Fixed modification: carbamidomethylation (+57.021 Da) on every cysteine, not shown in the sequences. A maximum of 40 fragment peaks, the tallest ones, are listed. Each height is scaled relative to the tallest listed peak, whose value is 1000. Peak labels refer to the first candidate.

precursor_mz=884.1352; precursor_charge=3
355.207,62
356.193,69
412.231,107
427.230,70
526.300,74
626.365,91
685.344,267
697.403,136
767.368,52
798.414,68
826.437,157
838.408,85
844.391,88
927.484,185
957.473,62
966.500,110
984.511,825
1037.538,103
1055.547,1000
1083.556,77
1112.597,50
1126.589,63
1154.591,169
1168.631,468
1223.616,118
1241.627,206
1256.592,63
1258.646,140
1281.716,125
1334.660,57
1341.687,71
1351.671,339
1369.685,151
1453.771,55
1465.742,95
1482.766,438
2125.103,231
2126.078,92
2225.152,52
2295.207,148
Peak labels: y3 = 355.207 | y4 = 412.231 | y6 = 626.365 | y7 = 697.403 | y8 = 826.437 | y9 = 927.484 | y10 = 984.511 | y11 = 1055.547 | y12 = 1168.631 | y13 = 1281.716 | y21 = 2125.103 | y22++ = 1112.597 | y23 = 2295.207 | b4 = 356.193 | b5 = 427.230 | b6 = 526.300 | b11 = 1083.556 | b12 = 1154.591 | b13 = 1241.627 | b14 = 1369.685 | b14++ = 685.344 | b15 = 1482.766 | b22 = 2126.078 | y10-H2O = 966.500 | y11-H2O = 1037.538 | b13-H2O = 1223.616 | b14-H2O = 1351.671 | b15-NH3 = 1465.742 | a12 = 1126.589 | a14 = 1341.687
Candidates:
1) LGGQAVGTRDQASQLLAGTEATLGHAK: 99%
Monoisotopic mass: 2649.3834 Da | Precursor mass error: +0.1 ppm | Bonds covered: 17 of 26 | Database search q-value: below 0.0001 | Organism: Homo sapiens | Neutral mass: 2649.384 Da | Order not shown by the fragments: L1-Q4, G7-Q11, H25-K27

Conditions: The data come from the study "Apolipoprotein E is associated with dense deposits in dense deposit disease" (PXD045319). The sample was sourced from Homo sapiens. Sample conditions: material: laser-microdissected glomeruli (FFPE kidney biopsy); clinical group: C3 glomerulonephritis. Cleaved with trypsin.